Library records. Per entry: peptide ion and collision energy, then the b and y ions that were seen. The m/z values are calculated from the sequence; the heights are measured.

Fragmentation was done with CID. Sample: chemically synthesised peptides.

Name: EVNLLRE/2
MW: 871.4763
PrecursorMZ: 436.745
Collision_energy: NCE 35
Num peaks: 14
148.060 80 y1
229.118 90 b2
265.668 20 y4^2+
304.162 989 y2
322.690 130 y5^2+
343.161 30 b3
363.219 20 b6^2+
372.224 20 y6^2+
417.246 999 y3
456.245 50 b4
530.330 160 y4
569.329 30 b5
644.373 280 y5
725.430 70 b6

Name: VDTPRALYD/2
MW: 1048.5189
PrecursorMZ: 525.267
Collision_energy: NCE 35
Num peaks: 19
215.103 200 b2
297.108 450 y2
316.150 190 b3
367.695 30 y6^2+
377.216 30 b7^2+
410.192 190 y3
413.203 20 b4
418.219 260 y7^2+
458.748 999 b8^2+
475.733 40 y8^2+
481.229 70 y4
569.304 40 b5
637.330 30 y5
640.341 40 b6
734.383 589 y6
753.425 609 b7
835.431 529 y7
916.489 310 b8
950.458 90 y8

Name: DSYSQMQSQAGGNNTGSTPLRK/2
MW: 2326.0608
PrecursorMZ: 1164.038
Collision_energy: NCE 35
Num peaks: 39
453.162 30 b4
513.351 280 y4
572.807 40 y11^2+
581.220 20 b5
601.318 20 y12^2+
614.398 110 y5
636.836 20 y13^2+
701.430 60 y6
712.261 120 b6
744.382 30 y15^2+
758.452 210 y7
808.411 40 y16^2+
840.319 80 b7
859.500 200 y8
873.931 250 y17^2+
927.351 50 b8
937.961 60 y18^2+
973.543 230 y9
981.477 320 y19^2+
1055.410 140 b9
1063.008 130 y20^2+
1087.585 130 y10
1090.985 80 b21^2+
1106.524 999 y21^2+
1126.447 230 b10
1144.607 240 y11
1183.468 70 b11
1201.628 759 y12
1272.666 609 y13
1354.533 20 b13
1400.724 240 y14
1468.576 40 b14
1487.756 589 y15
1569.623 20 b15
1615.815 220 y16
1626.645 10 b16
1713.677 20 b17
1746.855 90 y17
1874.914 10 y18

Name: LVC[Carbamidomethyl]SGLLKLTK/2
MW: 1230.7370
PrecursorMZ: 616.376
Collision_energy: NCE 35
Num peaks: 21
213.160 60 b2
248.160 50 y2
361.245 90 y3
373.190 70 b3
460.222 10 b4
489.340 80 y4
492.799 20 b9^2+
510.300 999 y9^2+
517.244 10 b5
543.323 30 b10^2+
559.834 190 y10^2+
602.424 100 y5
630.328 20 b6
715.508 60 y6
743.412 50 b7
772.529 140 y7
859.561 270 y8
871.507 30 b8
984.591 120 b9
1019.592 440 y9
1085.639 100 b10

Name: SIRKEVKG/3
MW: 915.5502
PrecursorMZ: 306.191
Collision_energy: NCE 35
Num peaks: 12
179.116 20 b3^2+
201.123 100 b2
204.134 90 y2
243.163 50 b4^2+
280.674 130 y5^2+
357.224 290 b3
358.724 999 y6^2+
415.266 360 y7^2+
421.266 160 b7^2+
432.245 70 y4
485.319 110 b4
614.362 20 b5

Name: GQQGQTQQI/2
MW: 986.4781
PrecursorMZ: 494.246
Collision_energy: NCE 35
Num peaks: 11
186.087 106 b2
260.160 999 y2
314.146 213 b3
371.167 191 b4
388.219 213 y3
499.226 234 b5
600.274 149 b6
617.325 64 y5
674.347 106 y6
728.332 234 b7
856.391 170 b8